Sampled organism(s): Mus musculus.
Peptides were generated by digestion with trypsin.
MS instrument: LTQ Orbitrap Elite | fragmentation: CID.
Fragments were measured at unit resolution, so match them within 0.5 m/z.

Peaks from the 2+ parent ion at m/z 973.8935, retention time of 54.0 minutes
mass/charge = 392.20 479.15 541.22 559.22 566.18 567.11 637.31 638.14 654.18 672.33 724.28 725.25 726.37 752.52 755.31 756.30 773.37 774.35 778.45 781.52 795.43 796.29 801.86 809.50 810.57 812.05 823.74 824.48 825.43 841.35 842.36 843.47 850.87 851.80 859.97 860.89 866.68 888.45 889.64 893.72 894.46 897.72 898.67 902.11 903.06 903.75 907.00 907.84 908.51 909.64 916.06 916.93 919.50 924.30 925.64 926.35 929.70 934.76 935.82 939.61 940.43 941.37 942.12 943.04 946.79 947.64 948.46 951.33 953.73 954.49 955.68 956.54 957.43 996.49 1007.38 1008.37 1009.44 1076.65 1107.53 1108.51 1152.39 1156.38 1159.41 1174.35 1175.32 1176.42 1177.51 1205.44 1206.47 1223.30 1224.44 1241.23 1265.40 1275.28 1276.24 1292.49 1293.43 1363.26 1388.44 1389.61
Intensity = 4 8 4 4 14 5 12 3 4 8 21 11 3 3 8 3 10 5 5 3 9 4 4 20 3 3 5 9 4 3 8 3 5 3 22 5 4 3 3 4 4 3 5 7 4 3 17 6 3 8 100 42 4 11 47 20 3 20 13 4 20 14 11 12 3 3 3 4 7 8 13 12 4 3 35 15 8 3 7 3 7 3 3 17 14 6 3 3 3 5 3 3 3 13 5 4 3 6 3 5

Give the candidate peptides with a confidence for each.
DLTGGDLTS(+79.97)PDASASSC(+57.02)GR
Confidence in the match: very strong

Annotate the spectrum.
392.20 [y3], 479.15 [y4], 541.22 [b6-H2O], 559.22 [b6], 566.18 [y5], 567.11 [y5 M+1], 637.31 [y6], 638.14 [y6 M+1], 654.18 [b7-H2O], 672.33 [b7], 724.28 [y7], 725.25 [y7 M+1], 755.31 [b8-H2O], 756.30 [b8-H2O M+1], 773.37 [b8], 774.35 [b8 M+1], 795.43 [y8], 796.29 [y8 M+1], 809.50 [y16++], 842.36 [b9-H3PO4], 843.47 [b9-H3PO4 M+1], 859.97 [y17++], 916.06 [y18++], 940.43 [b9], 941.37 [b9 M+1], 1007.38 [y10], 1008.37 [y10 M+1], 1152.39 [b11], 1156.38 [y11-H2O], 1174.35 [y11], 1175.32 [y11 M+1], 1205.44 [b12-H2O], 1275.28 [y12], 1276.24 [y12 M+1], 1292.49 [b13-H2O], 1293.43 [b13-H2O M+1], 1388.44 [y13]